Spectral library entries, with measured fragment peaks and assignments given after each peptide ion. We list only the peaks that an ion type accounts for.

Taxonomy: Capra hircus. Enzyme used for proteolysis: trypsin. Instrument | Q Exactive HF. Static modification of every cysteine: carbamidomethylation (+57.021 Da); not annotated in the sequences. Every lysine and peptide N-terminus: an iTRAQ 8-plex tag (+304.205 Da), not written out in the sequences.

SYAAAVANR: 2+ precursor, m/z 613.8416
175.119  100 <y1+>
835.442  93 <y8+>
697.380  82 <b4+>
672.375  69 <y7+>
768.417  57 <b5+>
601.345  54 <y6+>
392.241  46 <b1+>
626.334  41 <b3+>
343.177  34 <y3-NH3+>
360.197  32 <y3+>
555.299  32 <b2+>
Confidence in the match: secure, 99%

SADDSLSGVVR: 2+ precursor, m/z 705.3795
717.427  100 <y7+>
175.119  75 <y1+>
832.455  60 <y8+>
1018.519  28 <y10+>
693.333  25 <b4+>
257.162  23 <y2-NH3+>
1037.501  23 <b8+>
780.360  22 <b5+>
947.480  21 <y9+>
392.241  18 <b1+>
578.306  18 <b3+>
517.308  16 <y5+>
1019.491  11 <b8-H2O+>
430.278  10 <y4+>
762.353  10 <b5-H2O+>
630.398  9 <y6+>
244.130  9 <int. SGV>
699.418  9 <y7-H2O+>
1136.571  9 <b9+>
274.188  8 <y2+>
696.371  8 <p-H2O++>
893.453  7 <b6+>
112.087  7 <imm(R-NH3)>
158.093  6 <y1-NH3+>
445.269  6 <b2-H2O+>
500.285  6 <y5-NH3+>
157.097  5 <int. GV>
463.280  5 <b2+>
Confidence in the match: secure, 99%

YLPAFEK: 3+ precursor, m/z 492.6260
468.272  100 <b1+>
581.356  69 <b2+>
451.314  30 <y1+>
169.097  24 <int. PA>
440.277  21 <a1+>
580.357  21 <y2+>
305.208  19 <cleaved tag>
553.361  14 <a2+>
727.422  13 <y3+>
749.448  11 <b4+>
562.346  9 <y2-H2O+>
249.124  9 <int. FE-CO>
136.076  9 <imm(Y)>
798.460  7 <y4+>
102.055  7 <imm(E)>
277.118  5 <int. FE>
721.449  4 <a4+>
678.412  3 <b3+>
895.515  2 <y5+>
448.257  1 <y5++>
Confidence in the match: secure, 99%

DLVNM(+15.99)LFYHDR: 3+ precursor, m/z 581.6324
420.237  100 <b1+>
110.071  86 <imm(H)>
175.120  60 <y1+>
533.321  52 <b2+>
136.076  40 <imm(Y)>
737.335  38 <y5+>
632.391  32 <b3+>
590.273  30 <y4+>
746.432  27 <b4+>
427.205  19 <y3+>
850.422  18 <y6+>
158.093  17 <y1-NH3+>
505.322  15 <a2+>
112.087  15 <imm(R-NH3)>
301.129  14 <int. YH>
305.211  14 <cleaved tag>
262.086  14 <int. NM(+15.99)>
Confidence in the match: secure, 99%

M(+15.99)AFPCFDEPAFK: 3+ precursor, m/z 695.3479
670.346  100 <b3+>
451.313  93 <y1+>
523.281  84 <b2+>
452.243  75 <b1+>
598.381  63 <y2+>
766.472  51 <y4+>
642.353  48 <a3+>
606.354  43 <b3-CH4SO+>
305.208  40 <cleaved tag>
459.284  37 <b2-CH4SO+>
669.430  33 <y3+>
495.285  30 <a2+>
383.740  22 <y4++>
102.055  22 <imm(E)>
423.132  20 <int. CFD>
405.159  10 <int. FPC>
133.043  9 <imm(C(cam))>
649.228  9 <int. PCFDE>
1125.532  8 <b7-CH4SO+>
Confidence in the match: secure, 99%